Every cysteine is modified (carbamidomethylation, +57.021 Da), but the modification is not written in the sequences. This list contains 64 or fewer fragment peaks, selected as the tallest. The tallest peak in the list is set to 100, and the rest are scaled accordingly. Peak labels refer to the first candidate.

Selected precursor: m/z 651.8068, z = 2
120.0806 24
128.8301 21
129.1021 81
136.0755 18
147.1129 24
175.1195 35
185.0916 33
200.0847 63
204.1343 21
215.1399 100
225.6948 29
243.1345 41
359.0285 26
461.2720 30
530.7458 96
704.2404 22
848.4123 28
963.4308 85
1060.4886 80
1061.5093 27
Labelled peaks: 147.1129 -> y(1) +K | 204.1343 -> y(2) +G | 461.2720 -> y(5) +GTV | 848.4123 -> y(8) +EEE | 963.4308 -> y(9) +D | 1060.4886 -> y(10) +P | 530.7458 -> y(10)^2+ | 243.1345 -> b(2) +LE | 129.1021 -> y(1)-H2O | 215.1399 -> a(2)
Likeliest peptide: LEPDEEEGTVGK
Probability correct: 99%
Other candidates: none found
Modified residues: none
Calculated monoisotopic mass: 1301.5987 Da
Bond coverage: 6 of 11
Protein: Reticulon-like protein (HSD1, A0A3Q7EYX1)
Residues: 45-56
Organism: Solanum lycopersicum

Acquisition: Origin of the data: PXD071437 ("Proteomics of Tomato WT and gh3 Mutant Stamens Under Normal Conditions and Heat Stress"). The sample was prepared from Solanum lycopersicum. Conditions of this sample: strain: Micro-Tom; material: stamens from 10 mm floral buds. Peptides were generated by digestion with trypsin. Analysis was carried out on Q Exactive.